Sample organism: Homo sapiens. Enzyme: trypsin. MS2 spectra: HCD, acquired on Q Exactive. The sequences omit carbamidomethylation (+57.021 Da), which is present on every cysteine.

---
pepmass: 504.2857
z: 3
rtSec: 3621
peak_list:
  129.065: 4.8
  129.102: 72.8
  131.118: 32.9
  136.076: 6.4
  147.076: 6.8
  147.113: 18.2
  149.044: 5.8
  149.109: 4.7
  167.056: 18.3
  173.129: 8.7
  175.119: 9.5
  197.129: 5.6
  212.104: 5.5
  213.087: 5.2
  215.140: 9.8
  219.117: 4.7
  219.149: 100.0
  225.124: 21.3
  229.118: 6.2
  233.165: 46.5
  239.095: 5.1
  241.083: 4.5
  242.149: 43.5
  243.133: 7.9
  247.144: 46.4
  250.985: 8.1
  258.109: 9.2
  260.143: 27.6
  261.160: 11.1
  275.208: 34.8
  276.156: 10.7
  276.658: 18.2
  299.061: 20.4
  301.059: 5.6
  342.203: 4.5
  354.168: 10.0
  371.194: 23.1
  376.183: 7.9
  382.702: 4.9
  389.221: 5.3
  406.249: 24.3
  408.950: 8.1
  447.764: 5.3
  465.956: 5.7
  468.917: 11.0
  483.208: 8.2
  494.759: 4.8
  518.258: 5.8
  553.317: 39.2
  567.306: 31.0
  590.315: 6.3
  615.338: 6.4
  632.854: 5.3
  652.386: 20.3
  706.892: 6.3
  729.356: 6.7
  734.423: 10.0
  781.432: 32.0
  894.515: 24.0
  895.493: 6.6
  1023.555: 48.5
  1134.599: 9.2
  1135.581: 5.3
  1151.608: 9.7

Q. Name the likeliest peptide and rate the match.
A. {"VFLQQ[Deamidated]LEVFMKK": "almost certain"}

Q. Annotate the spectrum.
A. {"a2": 219.149, "y1-H2O": 129.102, "y8": 1023.555, "int FL-CO": 233.165, "b2": 247.144, "int LQ": 242.149, "y4": 553.317, "y2": 275.208, "y6": 781.432, "y9-H2O^2": 567.306, "int MK": 260.143, "y3": 406.249, "y7": 894.515, "int LQQ[Deamidated]": 371.194, "y5": 652.386, "y1": 147.113, "int FL": 261.160, "int Q[Deamidated]L-CO": 215.140, "y9": 1151.608, "int QQ[Deamidated]": 258.109, "int Q[Deamidated]L": 243.133, "int EV": 229.118, "int FLQQ[Deamidated]": 518.258, "y10^2": 632.854, "y7^2": 447.764, "y3-NH3": 389.221, "y6-NH3^2": 382.702, "int LEV": 342.203}

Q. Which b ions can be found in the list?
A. b2.